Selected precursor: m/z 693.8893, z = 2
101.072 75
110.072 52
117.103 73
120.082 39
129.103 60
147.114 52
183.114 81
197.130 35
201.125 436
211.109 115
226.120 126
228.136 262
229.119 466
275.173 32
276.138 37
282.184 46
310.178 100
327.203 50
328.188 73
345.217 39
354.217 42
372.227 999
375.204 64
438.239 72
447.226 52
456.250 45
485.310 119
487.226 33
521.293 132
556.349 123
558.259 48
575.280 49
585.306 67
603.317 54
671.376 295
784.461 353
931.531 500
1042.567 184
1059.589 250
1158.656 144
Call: EVVQFIDALPQK
Certainty: 99%
Modifications: none | Formula: C64H103N15O19 | Calculated monoisotopic mass: 1385.7555 Da | Share of listed intensity explained: 93% | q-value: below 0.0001 | Protein: NAD(P)H-dependent oxidoreductase subunit E (C3Y92_00825, A0A4P6HX88) | Protein positions: 27-38 | Stretches of unproven order: E1-V2
Annotated peaks: 101.07 imm. Q, 120.08 imm. F, 129.10 y1-18, 147.11 y1, 201.13 a2, 211.11 b2-18, 226.12 internal PQ, 228.14 internal VQ, 229.12 b2, 275.17 y2, 276.14 internal QF, 282.18 internal ALP, 310.18 b3-18, 327.20 internal VVQ, 328.19 b3, 354.22 y3-18, 372.23 y3, 375.20 internal VQF, 438.24 b4-18, 447.23 internal FIDA, 456.25 b4, 485.31 y4, 521.29 y9-18^2+, 556.35 y5, 585.31 b5-18, 603.32 b5, 671.38 y6, 784.46 y7, 931.53 y8, 1042.57 y9-17, 1059.59 y9, 1158.66 y10

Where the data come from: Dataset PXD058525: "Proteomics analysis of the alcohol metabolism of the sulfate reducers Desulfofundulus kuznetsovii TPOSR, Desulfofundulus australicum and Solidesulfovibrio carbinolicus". Conditions of this sample: material: cells; genotype: wild type; treatment: electron donor: methanol; dose: 20 mM; medium: sulfate basal medium with cobalt and vitamin B12; time: mid-exponential phase. The proteins underwent trypsin digestion. Spectra were recorded on Orbitrap Exploris 480 using HCD fragmentation.